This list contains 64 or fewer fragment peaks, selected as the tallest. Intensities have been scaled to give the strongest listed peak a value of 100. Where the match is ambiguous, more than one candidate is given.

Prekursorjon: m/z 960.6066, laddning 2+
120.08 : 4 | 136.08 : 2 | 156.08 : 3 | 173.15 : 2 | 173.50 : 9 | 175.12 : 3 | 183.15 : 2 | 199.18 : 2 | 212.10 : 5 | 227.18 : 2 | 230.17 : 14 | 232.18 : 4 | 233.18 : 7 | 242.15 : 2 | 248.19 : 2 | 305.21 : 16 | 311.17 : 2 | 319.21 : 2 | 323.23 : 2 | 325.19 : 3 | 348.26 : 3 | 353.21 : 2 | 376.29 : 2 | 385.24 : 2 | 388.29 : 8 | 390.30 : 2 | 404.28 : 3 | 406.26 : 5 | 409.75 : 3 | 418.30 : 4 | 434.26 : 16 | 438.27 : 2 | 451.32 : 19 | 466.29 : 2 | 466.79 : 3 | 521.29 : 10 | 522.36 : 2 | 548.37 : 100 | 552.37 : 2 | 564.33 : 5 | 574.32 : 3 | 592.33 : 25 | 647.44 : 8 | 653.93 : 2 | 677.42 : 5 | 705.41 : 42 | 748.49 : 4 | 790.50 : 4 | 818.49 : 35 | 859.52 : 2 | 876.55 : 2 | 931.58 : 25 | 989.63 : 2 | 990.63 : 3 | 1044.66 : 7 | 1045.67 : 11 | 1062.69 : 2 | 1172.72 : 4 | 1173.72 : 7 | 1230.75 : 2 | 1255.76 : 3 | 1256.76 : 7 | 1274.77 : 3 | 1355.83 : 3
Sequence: [+304.2071]-ESALILLQTVPK[+304.2071]
Probability correct: 0.99
Chemical formula: C76[13C]14H156N16[15N]4O24; Precursor mass error: +1.8 ppm; Share of listed intensity explained: 71%; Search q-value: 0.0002; Order not shown by the fragments: none
Fragment ions: y2 (548.37), b4 (705.41), b5 (818.49), b3 (592.33), b6 (931.58), y1 (451.32), b1 (434.26), intact tag (305.21), b2 (521.29), y3 (647.44), b7 (1044.66), a4 (677.42), a1 (406.26), a3 (564.33), b8 (1172.72), y4 (748.49), a5 (790.50), b3-H2O (574.32), b9-H2O (1255.76), y5 (876.55), LI-CO internal (199.18), y6 (989.63), y5-NH3 (859.52), LQ internal (242.15), SALI internal (385.24), LI internal (227.18)

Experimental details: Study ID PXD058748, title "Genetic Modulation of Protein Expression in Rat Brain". The biological source of the sample is Rattus norvegicus. Sample details: material: whole brain. Peptides were produced with trypsin as the protease. Precursors were fragmented using HCD; instrument: Orbitrap Fusion.